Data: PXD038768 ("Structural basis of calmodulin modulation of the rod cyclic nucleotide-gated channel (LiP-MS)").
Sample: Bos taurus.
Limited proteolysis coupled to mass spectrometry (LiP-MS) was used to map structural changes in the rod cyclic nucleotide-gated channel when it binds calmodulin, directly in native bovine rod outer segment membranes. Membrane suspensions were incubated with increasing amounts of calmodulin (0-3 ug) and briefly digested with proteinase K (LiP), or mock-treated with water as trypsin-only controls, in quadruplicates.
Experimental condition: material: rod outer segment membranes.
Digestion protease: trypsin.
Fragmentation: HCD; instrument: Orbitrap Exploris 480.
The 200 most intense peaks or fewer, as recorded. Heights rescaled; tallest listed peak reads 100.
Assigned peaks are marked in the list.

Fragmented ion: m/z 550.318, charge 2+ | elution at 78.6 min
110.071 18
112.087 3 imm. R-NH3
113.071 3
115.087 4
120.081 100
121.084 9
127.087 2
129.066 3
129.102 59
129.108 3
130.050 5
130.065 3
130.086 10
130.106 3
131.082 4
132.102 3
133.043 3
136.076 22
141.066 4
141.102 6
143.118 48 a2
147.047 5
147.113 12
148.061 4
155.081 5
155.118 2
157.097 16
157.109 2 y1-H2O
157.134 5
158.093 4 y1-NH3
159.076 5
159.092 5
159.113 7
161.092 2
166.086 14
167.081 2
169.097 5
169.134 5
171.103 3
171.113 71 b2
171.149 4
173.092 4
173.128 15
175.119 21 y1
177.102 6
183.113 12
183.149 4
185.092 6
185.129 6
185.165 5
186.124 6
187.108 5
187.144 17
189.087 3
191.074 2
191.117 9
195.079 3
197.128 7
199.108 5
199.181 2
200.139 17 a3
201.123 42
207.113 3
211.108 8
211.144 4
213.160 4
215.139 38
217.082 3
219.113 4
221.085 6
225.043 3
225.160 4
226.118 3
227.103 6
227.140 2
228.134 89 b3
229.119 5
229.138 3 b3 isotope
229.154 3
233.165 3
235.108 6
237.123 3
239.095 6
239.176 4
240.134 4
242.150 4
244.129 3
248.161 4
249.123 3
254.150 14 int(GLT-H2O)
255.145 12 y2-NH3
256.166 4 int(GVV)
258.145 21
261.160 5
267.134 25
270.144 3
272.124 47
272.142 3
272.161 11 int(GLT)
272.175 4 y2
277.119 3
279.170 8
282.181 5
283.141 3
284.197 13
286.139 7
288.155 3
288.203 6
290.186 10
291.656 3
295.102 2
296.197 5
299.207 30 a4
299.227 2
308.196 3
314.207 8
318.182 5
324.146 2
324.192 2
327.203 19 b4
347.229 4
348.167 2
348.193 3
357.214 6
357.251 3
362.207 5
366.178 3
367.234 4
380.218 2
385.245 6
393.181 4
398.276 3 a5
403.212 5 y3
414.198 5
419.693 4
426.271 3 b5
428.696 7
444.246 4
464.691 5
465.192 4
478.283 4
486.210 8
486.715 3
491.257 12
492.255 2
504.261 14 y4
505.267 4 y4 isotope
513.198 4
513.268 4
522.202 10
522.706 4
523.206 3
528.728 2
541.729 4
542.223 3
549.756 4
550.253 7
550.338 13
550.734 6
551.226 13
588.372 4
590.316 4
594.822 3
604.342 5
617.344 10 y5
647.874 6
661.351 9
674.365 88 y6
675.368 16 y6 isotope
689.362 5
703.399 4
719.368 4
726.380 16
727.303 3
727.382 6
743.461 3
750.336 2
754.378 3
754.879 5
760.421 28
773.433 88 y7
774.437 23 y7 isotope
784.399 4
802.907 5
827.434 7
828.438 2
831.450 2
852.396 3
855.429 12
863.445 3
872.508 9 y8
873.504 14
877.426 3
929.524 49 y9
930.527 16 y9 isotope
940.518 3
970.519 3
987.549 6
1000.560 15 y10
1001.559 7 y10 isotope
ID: VAGVVGLTMPR
Est. probability: 99%
PTMs: none | Calculated monoisotopic mass: 1098.6219 Da | Matched intensity: 37% | Bonds covered: 10 of 10 | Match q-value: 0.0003 | Observed mass: 1098.621 Da | Peptide ends: one end was not made by the enzyme | Order not fixed by the main ion series: none